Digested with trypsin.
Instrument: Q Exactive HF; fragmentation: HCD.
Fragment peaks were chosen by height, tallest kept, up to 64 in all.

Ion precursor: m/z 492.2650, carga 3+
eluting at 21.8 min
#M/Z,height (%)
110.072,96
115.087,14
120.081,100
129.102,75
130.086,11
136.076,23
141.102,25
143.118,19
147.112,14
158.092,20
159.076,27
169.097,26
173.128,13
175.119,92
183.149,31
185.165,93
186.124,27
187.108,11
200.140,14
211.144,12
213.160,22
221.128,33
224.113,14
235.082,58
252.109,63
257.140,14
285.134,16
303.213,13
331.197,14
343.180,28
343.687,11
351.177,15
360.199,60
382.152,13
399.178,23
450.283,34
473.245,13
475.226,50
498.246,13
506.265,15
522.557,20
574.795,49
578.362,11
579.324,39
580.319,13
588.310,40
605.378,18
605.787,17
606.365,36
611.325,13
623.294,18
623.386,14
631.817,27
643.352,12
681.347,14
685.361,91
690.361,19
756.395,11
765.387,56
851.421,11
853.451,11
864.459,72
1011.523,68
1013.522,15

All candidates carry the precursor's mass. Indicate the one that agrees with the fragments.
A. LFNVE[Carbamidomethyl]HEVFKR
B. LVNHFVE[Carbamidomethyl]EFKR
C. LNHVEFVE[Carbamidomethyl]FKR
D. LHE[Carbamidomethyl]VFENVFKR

It is B, LVNHFVE[Carbamidomethyl]EFKR.

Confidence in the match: good, 90%
Annotated peaks:
110.072,imm. H
120.081,imm. F
158.092,y1-17
175.119,y1
185.165,a2
213.160,b2
224.113,int(NH-28)
252.109,int(NH)
257.140,int(HF-28)
285.134,int(HF)
303.213,y2
351.177,int(VNH)
399.178,int(NHF)
450.283,y3
498.246,int(VNHF)
506.265,y7^2
574.795,y8^2
579.324,y4
611.325,b5
631.817,y9^2
681.347,y10^2
765.387,y5
864.459,y6
1011.523,y7